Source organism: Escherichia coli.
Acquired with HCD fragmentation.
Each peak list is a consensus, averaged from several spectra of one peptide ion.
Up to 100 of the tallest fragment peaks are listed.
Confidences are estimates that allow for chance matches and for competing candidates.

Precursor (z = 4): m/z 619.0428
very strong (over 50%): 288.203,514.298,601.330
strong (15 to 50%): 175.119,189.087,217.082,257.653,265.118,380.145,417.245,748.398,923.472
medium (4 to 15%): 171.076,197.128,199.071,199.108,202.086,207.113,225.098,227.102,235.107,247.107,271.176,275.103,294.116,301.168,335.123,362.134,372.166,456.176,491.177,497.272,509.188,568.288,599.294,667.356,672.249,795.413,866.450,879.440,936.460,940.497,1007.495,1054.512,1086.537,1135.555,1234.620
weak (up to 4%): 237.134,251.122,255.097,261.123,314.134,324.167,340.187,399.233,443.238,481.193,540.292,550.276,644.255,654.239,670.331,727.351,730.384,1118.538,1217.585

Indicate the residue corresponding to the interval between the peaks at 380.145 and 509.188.
The interval measures 129.043 and matches glutamate (E), residue mass 129.043.

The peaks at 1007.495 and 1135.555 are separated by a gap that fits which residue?
The residue matching the gap of 128.060 is glutamine (Q), residue mass 128.059.

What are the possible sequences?
1. SEYEYPVFSHVQAGMFSPELR (confident)

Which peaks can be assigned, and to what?
y4+ (514.30), y2+ (288.20), y5+ (601.33), b2+ (217.08), y6+ (748.40), y4++ (257.65), a2+ (189.09), y1+ (175.12), y3+ (417.25), b3+ (380.15), b4+ (509.19), YEY internal (456.18), FS-CO internal (207.11), PVFSHV internal (667.36), PE internal (227.10), y10+ (1135.56), FS internal (235.11), PVFSH internal (568.29), y8+ (936.46), PV internal (197.13), y4-NH3+ (497.27), y9+ (1007.50), b4-H2O+ (491.18), b3-H2O+ (362.13), FSH internal (372.17), b5+ (672.25), y7+ (879.44), y2-NH3+ (271.18), y11+ (1234.62), y5++ (301.17), PE-CO internal (199.11), SH internal (225.10), b2-H2O+ (199.07), y6-H2O+ (730.38), b5-H2O+ (654.24), SHV internal (324.17), a5+ (644.26), y3-H2O+ (399.23), y10-NH3+ (1118.54), HV internal (237.13), a4+ (481.19), PEL internal (340.19), SPE internal (314.13), YP internal (261.12)

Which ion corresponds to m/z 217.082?
It is b2+ at m/z 217.082: the first 2 residues (SE), charge 1+.

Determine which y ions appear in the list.
y1, y2, y3, y4, y5, y6, y7, y8, y9, y10 and y11.